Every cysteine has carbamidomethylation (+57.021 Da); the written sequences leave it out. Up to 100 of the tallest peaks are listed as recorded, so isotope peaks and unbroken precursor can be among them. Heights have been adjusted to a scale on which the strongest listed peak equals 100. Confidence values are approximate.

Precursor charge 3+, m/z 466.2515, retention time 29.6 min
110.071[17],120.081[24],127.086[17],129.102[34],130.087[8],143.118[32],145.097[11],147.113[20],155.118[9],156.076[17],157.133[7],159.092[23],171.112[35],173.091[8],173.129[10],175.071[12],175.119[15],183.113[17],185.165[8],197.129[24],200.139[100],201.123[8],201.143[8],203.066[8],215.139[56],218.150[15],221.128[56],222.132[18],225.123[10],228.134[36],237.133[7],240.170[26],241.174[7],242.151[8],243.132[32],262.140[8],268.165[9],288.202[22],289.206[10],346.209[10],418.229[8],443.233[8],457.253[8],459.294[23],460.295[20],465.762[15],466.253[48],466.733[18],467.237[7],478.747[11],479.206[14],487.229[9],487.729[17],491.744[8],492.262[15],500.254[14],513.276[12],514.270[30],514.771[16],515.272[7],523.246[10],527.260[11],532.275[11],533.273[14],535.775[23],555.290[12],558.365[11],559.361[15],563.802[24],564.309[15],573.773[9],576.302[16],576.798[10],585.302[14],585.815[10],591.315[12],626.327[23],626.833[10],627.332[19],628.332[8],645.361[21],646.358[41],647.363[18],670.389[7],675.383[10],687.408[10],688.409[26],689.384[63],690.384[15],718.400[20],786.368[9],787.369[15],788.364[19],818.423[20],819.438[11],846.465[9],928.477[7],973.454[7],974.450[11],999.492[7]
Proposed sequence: NIVAAMK[Carbamyl]AHGVDK
Confidence: strong, 90%
Modifications: carbamylation on K7 | Theoretical neutral mass: 1395.7293 Da | Intensity explained: 27% | Bonds covered: 9 of 12 | Source protein: Flavin reductase (NADPH) (BLVRB, P30043) | Position in protein: 93-105 | Taxon: Homo sapiens | Precursor neutral mass: 1395.733 Da | Order not fixed by the main ion series: N1-I2, M6-K7, G10-V11
Ion assignments: 200.139 a2, 466.253 precursor(3+), 228.134 b2, 129.102 y1-H2O, 535.775 y10(2+), 626.327 y6, 147.113 y1, 627.332 y6 13C, 110.071 imm H, 576.302 y11-H2O(2+), 585.302 y11(2+), 500.254 y9(2+), 555.290 y5, 527.260 y10-NH3(2+), 576.798 y11-H2O(2+) 13C, 130.087 y1-NH3, 418.229 y4, 491.744 y9-NH3(2+), 628.332 y6 13C2, 201.143 a2 13C, 242.151 internal-VAA, 262.140 y2, 999.492 y9, 928.477 y8

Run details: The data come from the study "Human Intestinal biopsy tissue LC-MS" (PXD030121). The sample was obtained from Homo sapiens. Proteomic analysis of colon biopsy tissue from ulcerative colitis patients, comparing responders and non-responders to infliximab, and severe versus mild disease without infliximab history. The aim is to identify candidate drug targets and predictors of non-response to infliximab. Sample details: material: colon biopsy tissue; clinical group: severe ulcerative colitis; treatment: none (no infliximab history). Proteins were cut into peptides with trypsin. Instrument: Orbitrap Exploris 480, HCD.